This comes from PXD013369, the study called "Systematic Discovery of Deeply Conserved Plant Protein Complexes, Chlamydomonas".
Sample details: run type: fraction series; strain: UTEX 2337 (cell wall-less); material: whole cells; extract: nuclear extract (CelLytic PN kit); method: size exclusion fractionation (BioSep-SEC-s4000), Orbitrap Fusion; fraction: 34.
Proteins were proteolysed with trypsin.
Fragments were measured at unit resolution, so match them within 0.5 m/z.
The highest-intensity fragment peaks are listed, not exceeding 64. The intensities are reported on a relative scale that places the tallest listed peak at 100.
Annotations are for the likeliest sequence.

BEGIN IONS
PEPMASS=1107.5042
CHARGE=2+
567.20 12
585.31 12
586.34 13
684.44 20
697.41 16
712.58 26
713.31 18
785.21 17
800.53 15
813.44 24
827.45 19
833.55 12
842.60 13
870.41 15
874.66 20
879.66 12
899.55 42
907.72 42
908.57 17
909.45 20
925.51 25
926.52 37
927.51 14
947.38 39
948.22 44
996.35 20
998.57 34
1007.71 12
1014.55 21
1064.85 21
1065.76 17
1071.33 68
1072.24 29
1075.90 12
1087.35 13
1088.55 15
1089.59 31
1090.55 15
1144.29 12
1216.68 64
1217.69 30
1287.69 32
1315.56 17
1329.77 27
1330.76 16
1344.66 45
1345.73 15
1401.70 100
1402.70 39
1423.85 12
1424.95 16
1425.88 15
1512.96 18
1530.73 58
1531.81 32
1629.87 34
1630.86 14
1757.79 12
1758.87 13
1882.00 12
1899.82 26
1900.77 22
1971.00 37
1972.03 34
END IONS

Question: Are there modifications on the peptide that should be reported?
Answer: Negative.

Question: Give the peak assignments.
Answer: 586.34 y6 | 842.60 y9 +GQA | 899.55 y10 +G | 1014.55 y11 +D | 1216.68 y13 +DS | 1287.69 y14 +A | 1344.66 y15 +G | 1401.70 y16 +G | 1530.73 y17 +E | 1629.87 y18 +V | 1758.87 y19 +E | 1007.71 y22^2+ +LAA | 585.31 b6 | 684.44 b7 +V | 813.44 b8 +E | 870.41 b9 +G | 927.51 b10 +G | 998.57 b11 +A | 1315.56 b14 +DSD | 1757.79 b19 | 1899.82 b21 +AA | 1971.00 b22 +A | 909.45 b10-18 | 1217.69 y13 iso1 | 1345.73 y15 iso1 | 1402.70 y16 iso1 | 1531.81 y17 iso1 | 1630.86 y18 iso1 | 1900.77 b21 iso1 | 1972.03 b22 iso1

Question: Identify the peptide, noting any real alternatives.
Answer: EALAAEVEGGADSDGGQAEAAAPK
Est. probability: 0.99

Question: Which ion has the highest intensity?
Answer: m/z 1401.70 is y16: the last 16 residues (GGADSDGGQAEAAAPK), charge 1+.

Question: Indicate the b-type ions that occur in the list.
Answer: b6, b7, b8, b9, b10, b11, b14, b19, b21 and b22.

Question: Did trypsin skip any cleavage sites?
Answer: No missed sites.

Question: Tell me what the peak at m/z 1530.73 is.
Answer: The peak at m/z 1530.73 is assigned to y17, which represents the last 17 residues (EGGADSDGGQAEAAAPK), charge 1+.